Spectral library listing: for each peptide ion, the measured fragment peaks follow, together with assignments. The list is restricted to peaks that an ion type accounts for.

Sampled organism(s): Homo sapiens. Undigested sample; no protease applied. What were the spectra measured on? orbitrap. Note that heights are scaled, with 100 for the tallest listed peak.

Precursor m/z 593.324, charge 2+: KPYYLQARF
* 120.081 36 = immonium F
* 136.076 73 = immonium Y
* 166.086 3 = y1+
* 209.129 5 = b2-NH3+
* 214.155 5 = LQ-CO internal
* 226.155 7 = b2+
* 233.129 21 = PY-CO internal
* 242.150 4 = LQ internal
* 249.160 17 = YL-CO internal
* 261.124 16 = PY internal
* 277.156 6 = YL internal
* 299.139 3 = YY-CO internal
* 327.134 3 = YY internal
* 371.208 8 = b3-H2O+
* 389.219 2 = b3+
* 393.225 3 = y3+
* 405.214 2 = YLQ internal
* 424.187 11 = PYY internal
* 521.283 11 = y4+
* 529.278 2 = y8++
* 634.367 22 = y5+
* 780.401 2 = y6-NH3+
* 797.431 56 = y6+
* 960.494 69 = y7+
* 1020.562 4 = b8+
* 1040.522 4 = y8-NH3+
* 1057.548 100 = y8+
ID confidence: very high

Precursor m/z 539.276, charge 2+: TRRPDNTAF
* 112.087 2 = immonium R-NH3
* 120.081 22 = immonium F
* 166.086 25 = y1+
* 237.124 9 = y2+
* 241.129 5 = b2-NH3+
* 258.156 3 = b2+
* 362.181 6 = b6-NH3++
* 397.231 9 = b3-NH3+
* 412.704 6 = b7-NH3++
* 414.257 3 = b3+
* 448.227 3 = b8-NH3++
* 456.737 6 = b8++
* 488.751 3 = y8++
* 609.310 24 = b5-NH3+
* 626.337 100 = b5+
* 723.353 29 = b6-NH3+
* 740.379 14 = b6+
* 813.432 31 = a7+
* 820.393 4 = y7+
* 823.416 3 = b7-H2O+
* 824.400 20 = b7-NH3+
* 841.425 18 = b7+
* 895.439 7 = b8-NH3+
ID confidence: very high

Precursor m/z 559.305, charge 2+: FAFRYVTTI
* 120.081 100 = immonium F
* 132.102 26 = y1+
* 136.076 44 = immonium Y
* 185.092 4 = TT-H2O internal
* 191.118 12 = a2+
* 203.103 5 = TT internal
* 215.139 5 = y2-H2O+
* 219.113 7 = b2+
* 233.150 9 = y2+
* 235.144 2 = YV-CO internal
* 263.140 2 = YV internal
* 304.177 2 = FR internal
* 343.176 2 = b5++
* 375.214 2 = AFR internal
* 505.256 2 = b4-NH3+
* 522.282 23 = b4+
* 657.350 9 = a5+
* 668.319 2 = b5-NH3+
* 685.346 13 = b5+
* 752.436 2 = y6+
* 756.418 42 = a6+
* 784.415 9 = b6+
* 857.467 22 = a7+
* 867.452 26 = b7-H2O+
* 885.462 6 = b7+
* 899.500 13 = y7+
* 958.514 12 = a8+
* 968.503 4 = b8-H2O+
* 970.536 5 = y8+
* 986.507 2 = b8+
ID confidence: very high

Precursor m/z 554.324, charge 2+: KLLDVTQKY
* 136.076 100 = immonium Y
* 182.081 31 = y1+
* 224.175 4 = b2-H2O+
* 242.186 5 = b2+
* 293.150 3 = y2-NH3+
* 298.140 4 = DVT-H2O internal
* 310.176 11 = y2+
* 316.150 2 = DVT internal
* 337.259 5 = b3-H2O+
* 342.202 5 = LLD internal
* 355.270 3 = b3+
* 420.225 3 = y3-H2O+
* 421.208 3 = y3-NH3+
* 429.233 3 = LDVT internal
* 441.270 3 = LLDV internal
* 444.209 3 = DVTQ internal
* 453.270 3 = b4-NH3+
* 470.298 7 = b4+
* 522.257 3 = y4-NH3+
* 539.283 4 = y4+
* 541.372 4 = a5+
* 569.365 6 = b5+
* 642.416 3 = a6+
* 670.415 4 = b6+
* 866.461 5 = y7+
ID confidence: very high

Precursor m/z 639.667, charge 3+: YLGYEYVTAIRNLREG
* 136.076 70 = immonium Y
* 193.097 8 = GY-CO internal
* 221.092 7 = GY internal
* 249.160 22 = a2+
* 265.119 2 = YE-CO internal
* 277.155 5 = b2+
* 293.113 4 = YE internal
* 334.176 2 = b3+
* 350.135 6 = GYE internal
* 513.200 1 = GYEY internal
* 588.312 2 = y5+
* 727.384 3 = y6-NH3+
* 840.469 4 = y7-NH3+
* 911.505 6 = y8-NH3+
* 1012.553 17 = y9-NH3+
* 1029.578 4 = y9+
* 1111.622 7 = y10-NH3+
* 1128.644 4 = y10+
* 1274.685 5 = y11-NH3+
* 1291.711 20 = y11+
* 1402.752 2 = y12-H2O+
* 1403.724 1 = y12-NH3+
* 1420.754 18 = y12+
* 1565.808 2 = y13-H2O+
* 1583.817 13 = y13+
* 1622.826 2 = y14-H2O+
* 1640.839 100 = y14+
* 1753.922 16 = y15+
ID confidence: very high